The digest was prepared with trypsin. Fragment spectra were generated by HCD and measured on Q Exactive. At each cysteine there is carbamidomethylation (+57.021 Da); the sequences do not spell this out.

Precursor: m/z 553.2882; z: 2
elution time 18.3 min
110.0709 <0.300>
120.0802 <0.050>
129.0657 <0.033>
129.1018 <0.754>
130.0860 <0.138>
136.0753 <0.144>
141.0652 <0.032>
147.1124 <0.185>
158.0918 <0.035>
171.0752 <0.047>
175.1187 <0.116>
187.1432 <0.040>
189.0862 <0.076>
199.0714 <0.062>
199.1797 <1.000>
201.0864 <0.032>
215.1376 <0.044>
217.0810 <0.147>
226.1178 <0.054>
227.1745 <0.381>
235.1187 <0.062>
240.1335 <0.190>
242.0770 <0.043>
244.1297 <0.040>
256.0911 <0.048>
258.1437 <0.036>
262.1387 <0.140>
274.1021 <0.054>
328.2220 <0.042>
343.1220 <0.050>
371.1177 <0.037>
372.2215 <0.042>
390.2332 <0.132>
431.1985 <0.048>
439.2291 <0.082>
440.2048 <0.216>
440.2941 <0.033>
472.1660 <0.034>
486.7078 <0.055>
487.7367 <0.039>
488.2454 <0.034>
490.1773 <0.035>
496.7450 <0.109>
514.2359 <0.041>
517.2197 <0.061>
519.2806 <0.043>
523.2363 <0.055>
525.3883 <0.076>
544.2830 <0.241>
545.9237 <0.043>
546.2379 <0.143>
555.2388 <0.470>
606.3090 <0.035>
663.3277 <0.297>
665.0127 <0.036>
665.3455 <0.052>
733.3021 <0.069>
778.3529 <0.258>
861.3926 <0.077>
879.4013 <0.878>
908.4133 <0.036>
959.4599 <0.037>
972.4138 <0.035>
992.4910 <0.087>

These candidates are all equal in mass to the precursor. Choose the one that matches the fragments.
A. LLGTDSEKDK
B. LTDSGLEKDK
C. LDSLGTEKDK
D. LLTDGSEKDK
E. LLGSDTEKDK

The answer is D, LLTDGSEKDK.

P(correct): 0.99
Peaks accounted for: 147.1124 is y1 | 262.1387 is y2 | 390.2332 is y3 | 519.2806 is y4 | 606.3090 is y5 | 663.3277 is y6 | 778.3529 is y7 | 879.4013 is y8 | 440.2048 is y8 2+ | 992.4910 is y9 | 496.7450 is y9 2+ | 227.1745 is b2 | 328.2220 is b3 | 959.4599 is b9 | 129.1018 is y1-H2O | 130.0860 is y1-NH3 | 244.1297 is y2-H2O | 372.2215 is y3-H2O | 861.3926 is y8-H2O | 431.1985 is y8-H2O 2+ | 487.7367 is y9-H2O 2+ | 199.1797 is a2 | 544.2830 is parent-H2O 2+ | 187.1432 is int LT-CO | 189.0862 is int TD-CO | 199.0714 is int TD-H2O | 215.1376 is int LT | 217.0810 is int TD | 240.1335 is int EK-H2O | 256.0911 is int TDG-H2O | 258.1437 is int EK | 274.1021 is int TDG